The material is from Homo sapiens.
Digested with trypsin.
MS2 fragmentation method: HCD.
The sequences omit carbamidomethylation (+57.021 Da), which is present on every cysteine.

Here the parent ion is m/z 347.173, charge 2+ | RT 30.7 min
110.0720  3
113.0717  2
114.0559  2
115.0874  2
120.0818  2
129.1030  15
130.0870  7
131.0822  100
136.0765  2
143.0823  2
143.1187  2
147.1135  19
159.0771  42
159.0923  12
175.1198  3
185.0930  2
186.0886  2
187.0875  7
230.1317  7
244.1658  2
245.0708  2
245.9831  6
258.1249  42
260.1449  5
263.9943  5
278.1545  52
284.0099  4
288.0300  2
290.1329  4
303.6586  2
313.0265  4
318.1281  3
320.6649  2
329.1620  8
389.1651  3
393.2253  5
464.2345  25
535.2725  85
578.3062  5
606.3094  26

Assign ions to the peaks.
m/z 147.11: y1+
m/z 278.15: y2+
m/z 464.23: y3+
m/z 535.27: y4+
m/z 606.31: y5+
m/z 303.66: y5++
m/z 159.08: b2+
m/z 129.10: y1-H2O+
m/z 130.09: y1-NH3+
m/z 260.14: y2-H2O+
m/z 131.08: a2+
m/z 115.09: int. AA-CO
m/z 143.08: int. AA
m/z 230.13: int. AW-CO
m/z 258.12: int. AW
m/z 290.13: int. WM-CO
m/z 318.13: int. WM
m/z 329.16: int. AAW
m/z 389.17: int. AWM
m/z 159.09: immonium W

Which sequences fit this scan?
* SAAWMK: 99%

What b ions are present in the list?
b2.

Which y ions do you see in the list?
y1, y2, y3, y4 and y5.

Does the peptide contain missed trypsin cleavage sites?
There are none.